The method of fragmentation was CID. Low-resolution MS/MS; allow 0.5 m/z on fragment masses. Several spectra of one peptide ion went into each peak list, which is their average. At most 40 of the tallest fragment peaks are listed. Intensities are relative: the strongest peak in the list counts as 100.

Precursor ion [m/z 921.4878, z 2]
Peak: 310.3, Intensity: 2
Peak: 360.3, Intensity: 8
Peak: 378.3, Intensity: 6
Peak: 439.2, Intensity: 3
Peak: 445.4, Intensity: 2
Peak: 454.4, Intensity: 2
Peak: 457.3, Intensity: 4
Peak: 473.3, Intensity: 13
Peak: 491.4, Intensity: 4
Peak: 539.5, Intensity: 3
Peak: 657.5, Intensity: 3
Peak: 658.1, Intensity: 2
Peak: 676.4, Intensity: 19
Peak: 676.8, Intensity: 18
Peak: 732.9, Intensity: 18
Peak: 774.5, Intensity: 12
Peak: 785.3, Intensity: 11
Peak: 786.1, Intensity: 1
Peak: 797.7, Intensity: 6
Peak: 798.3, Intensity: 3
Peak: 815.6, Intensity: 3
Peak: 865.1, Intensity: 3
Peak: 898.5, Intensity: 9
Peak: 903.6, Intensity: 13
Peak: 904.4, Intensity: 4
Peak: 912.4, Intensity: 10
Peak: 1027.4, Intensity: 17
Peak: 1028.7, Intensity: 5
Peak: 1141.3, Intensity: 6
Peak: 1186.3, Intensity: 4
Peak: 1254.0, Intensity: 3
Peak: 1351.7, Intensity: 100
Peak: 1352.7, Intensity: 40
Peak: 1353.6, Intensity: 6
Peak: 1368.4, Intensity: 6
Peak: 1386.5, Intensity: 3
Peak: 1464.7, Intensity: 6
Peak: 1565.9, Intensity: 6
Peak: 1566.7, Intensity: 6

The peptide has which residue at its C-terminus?
K, lysine.

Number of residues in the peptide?
The peptide is 15 residues long.

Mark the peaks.
310.3 y2 +YK
457.3 y3 +F
657.5 y5 +EA
785.3 y6 +Q
898.5 y7 +I
1027.4 y8 +E
1351.7 y11 +PNI
676.4 y11^2
1464.7 y12 +L
732.9 y12^2
1565.9 y13 +T
865.1 y14^2 +Y
378.3 b3 +IYT
491.4 b4 +L
815.6 b7 +PNI
439.2 y3-18
774.5 y13-18^2
360.3 b3-18
473.3 b4-18
798.3 b7-17
912.4 precursor-18^2
1352.7 y11 iso1

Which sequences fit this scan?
{"IYTLPNIEIQEAFYK": 0.99}

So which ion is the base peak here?
The signal at m/z 1351.7 corresponds to y11, namely the last 11 residues (PNIEIQEAFYK), charge 1+.

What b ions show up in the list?
b3, b4 and b7.

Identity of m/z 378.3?
The peak at m/z 378.3 comes from b3, that is, the first 3 residues (IYT), charge 1+.

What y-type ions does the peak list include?
y2, y3, y5, y6, y7, y8, y11, y12, y13 and y14.